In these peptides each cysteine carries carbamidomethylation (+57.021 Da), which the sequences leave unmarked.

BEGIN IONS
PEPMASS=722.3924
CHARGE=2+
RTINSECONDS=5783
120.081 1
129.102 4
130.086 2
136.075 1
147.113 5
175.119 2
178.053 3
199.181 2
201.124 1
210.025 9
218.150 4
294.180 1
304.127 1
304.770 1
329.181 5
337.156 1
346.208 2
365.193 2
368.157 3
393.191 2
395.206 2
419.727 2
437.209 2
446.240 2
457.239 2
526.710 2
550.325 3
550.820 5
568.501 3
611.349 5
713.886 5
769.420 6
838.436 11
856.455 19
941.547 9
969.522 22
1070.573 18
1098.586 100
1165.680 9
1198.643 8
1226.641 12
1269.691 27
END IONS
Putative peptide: (+27.99)-ARELLSASLEQAK 80%
Neutral mass: 1442.770 Da
Explained peaks:
ion	m/z
y(1)-H2O	129.102
y(1)-NH3	130.086
y(1)	147.113
y(2)-NH3	201.124
y(2)	218.150
y(3)-NH3	329.181
y(3)	346.208
y(7)-NH3 2+	365.193
b(3)-NH3	368.157
b(8)-H2O 2+	419.727
y(4)-H2O	457.239
b(5)	611.349
p-NH3 2+	713.886
b(7)	769.420
b(8)-H2O	838.436
b(8)	856.455
a(9)	941.547
b(9)	969.522
b(10)	1098.586
a(11)	1198.643
b(11)	1226.641

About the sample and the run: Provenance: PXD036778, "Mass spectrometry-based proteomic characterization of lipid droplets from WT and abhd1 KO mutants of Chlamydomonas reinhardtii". The sample material stems from Chlamydomonas reinhardtii. The sample: material: isolated lipid droplets; treatment: nitrogen starvation; genotype: abhd1-2 knockout. The protease used was trypsin. Instrument of acquisition: Q Exactive HF.